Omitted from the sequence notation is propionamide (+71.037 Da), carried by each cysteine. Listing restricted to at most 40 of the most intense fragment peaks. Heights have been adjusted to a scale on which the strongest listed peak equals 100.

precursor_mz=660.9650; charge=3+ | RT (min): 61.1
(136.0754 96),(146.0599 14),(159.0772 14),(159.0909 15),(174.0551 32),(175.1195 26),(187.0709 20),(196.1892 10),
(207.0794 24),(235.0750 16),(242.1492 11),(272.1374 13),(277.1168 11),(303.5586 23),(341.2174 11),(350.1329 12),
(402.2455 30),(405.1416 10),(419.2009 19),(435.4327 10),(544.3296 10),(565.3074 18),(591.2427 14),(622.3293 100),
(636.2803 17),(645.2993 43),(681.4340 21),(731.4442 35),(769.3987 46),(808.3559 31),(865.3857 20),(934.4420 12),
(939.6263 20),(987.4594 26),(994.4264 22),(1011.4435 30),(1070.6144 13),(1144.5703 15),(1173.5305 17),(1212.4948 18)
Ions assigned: 136.0754 immonium Y; 159.0772 int(GE-CO); 159.0909 immonium W; 175.1195 y1; 187.0709 int(GE); 272.1374 y2-NH3; 350.1329 int(EYG); 402.2455 y3; 405.1416 int(GEW[+31.9898]); 419.2009 b3; 565.3074 y4; 622.3293 y5; 645.2993 b5; 769.3987 y6; 808.3559 b6; 865.3857 b7; 987.4594 y7; 994.4264 b8; 1173.5305 y9; 1212.4948 b9
Proposed peptide: FRDPEYGEW[+31.9898]FGYLNR (0.90)
Molecular formula: C92H121N23O27 | Mass error: -3.6 ppm | Explained intensity: 63% | Bonds covered: 10 of 14 | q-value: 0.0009 | Organism: Bos taurus

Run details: The sample material stems from Bos taurus. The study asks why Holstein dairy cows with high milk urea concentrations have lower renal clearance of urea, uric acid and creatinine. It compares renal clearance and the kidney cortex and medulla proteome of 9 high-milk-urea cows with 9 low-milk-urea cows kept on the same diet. Experimental condition: strain: German Holstein; material: kidney cortex and medulla; medium: total mixed ration, 15% crude protein. Peptides were produced with trypsin as the protease. The mass spectrometer used for acquisition was Q Exactive HF.